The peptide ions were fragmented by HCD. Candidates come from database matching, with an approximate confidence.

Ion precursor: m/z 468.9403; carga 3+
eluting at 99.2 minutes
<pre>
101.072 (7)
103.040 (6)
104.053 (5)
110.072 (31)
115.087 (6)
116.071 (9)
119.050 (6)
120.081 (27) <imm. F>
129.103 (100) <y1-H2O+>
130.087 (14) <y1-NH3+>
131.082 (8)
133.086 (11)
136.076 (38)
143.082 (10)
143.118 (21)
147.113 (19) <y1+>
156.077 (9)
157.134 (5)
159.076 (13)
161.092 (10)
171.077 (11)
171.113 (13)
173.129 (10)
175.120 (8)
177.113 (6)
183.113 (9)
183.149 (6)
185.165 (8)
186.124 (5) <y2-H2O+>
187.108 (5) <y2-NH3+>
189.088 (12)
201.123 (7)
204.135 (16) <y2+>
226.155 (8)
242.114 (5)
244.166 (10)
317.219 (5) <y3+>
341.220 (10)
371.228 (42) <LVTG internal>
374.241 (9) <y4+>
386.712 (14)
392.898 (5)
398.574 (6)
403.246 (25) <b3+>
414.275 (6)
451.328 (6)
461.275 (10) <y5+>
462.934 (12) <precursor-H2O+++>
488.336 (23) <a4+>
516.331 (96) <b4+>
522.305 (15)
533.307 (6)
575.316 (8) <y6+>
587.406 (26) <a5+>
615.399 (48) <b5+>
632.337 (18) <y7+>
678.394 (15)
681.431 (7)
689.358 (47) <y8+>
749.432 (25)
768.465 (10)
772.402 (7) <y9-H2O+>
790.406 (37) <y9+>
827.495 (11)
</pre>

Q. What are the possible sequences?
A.
1) RVFLVTGGNSGIGK, probability 99%

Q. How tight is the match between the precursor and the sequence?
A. Referenced to the computed m/z of 468.9368, the error is +7.5 ppm.

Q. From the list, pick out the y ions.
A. y1, y2, y3, y4, y5, y6, y7, y8 and y9.

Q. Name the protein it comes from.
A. Dehydrogenase/reductase SDR family member 12 (DHRS12, A0PJE2), residues 41 to 54.